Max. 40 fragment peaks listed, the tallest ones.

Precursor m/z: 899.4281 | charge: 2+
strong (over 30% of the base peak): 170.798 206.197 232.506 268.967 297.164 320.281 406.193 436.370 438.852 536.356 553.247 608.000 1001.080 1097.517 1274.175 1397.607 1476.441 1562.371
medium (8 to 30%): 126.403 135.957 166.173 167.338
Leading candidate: LSSLADNGSVGEYVGSDK 60%; alternatively none of these 40%
Neutral mass: 1796.842 Da
Peak labels:
y4: 406.193
y11: 1097.517
y14: 1397.607

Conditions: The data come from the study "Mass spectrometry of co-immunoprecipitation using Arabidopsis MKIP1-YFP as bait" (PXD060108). Sample organism: Arabidopsis thaliana. Recorded for this sample: strain: Col-0; extract: anti-YFP co-immunoprecipitate. The digesting enzyme was trypsin. Instrument for these spectra: Q Exactive. Fragments with a clear isotope pattern were recalculated as singly charged ions.